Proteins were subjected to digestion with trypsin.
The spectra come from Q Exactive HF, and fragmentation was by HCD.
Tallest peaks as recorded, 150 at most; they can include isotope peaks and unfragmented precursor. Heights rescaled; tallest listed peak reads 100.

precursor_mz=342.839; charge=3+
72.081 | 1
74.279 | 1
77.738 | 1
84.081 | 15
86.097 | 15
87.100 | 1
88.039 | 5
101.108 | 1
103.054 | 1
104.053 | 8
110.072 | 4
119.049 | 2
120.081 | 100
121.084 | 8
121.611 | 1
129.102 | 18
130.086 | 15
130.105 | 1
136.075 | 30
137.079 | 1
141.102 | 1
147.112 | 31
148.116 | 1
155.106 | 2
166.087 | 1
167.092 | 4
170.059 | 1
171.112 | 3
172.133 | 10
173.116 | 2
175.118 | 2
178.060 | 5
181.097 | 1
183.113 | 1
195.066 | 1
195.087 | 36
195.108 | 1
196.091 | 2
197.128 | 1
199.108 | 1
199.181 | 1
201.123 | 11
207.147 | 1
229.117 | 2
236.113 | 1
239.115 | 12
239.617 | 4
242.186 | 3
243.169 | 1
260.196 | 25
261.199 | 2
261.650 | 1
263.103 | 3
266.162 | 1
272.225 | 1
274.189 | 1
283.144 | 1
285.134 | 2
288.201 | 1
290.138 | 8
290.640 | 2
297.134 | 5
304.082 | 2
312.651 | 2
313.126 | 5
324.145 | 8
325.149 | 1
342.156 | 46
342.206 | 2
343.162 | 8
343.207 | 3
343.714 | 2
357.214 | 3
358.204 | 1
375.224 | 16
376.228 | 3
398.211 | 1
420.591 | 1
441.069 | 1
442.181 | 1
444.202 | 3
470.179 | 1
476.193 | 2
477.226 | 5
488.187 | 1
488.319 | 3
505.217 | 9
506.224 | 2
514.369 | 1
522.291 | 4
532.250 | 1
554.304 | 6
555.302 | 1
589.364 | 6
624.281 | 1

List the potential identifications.
  GHFYFDLK 0.99

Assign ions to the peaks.
imm K-NH3 84.081
imm L/I 86.097
imm L/I 13C 87.100
imm D 88.039
imm K 101.108
imm H 110.072
imm F 120.081
imm F 13C 121.084
y1-H2O 129.102
y1-NH3 130.086
y1-H2O 13C 130.105
imm Y 136.075
imm Y 13C 137.079
y1 147.112
y1 13C 148.116
a2 167.092
b2 195.087
b2 13C 196.091
internal-DL-CO 201.123
internal-DL 229.117
y2-H2O 242.186
y2-NH3 243.169
y2 260.196
y2 13C 261.199
y4++ 261.650
internal-FD 263.103
internal-HF 285.134
b3-H2O 324.145
b3-H2O 13C 325.149
y3-H2O 357.214
y3 375.224
y3 13C 376.228
a4 477.226
b4 505.217
b4 13C 506.224
y4 522.291

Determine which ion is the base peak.
The ion imm F gives the peak at m/z 120.081; it corresponds to the immonium ion of phenylalanine.

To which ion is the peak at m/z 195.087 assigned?
The peak at m/z 195.087 comes from b2, that is, the first 2 residues (GH), charge 1+.

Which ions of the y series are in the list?
y1, y2, y3 and y4.

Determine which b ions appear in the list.
b2 and b4.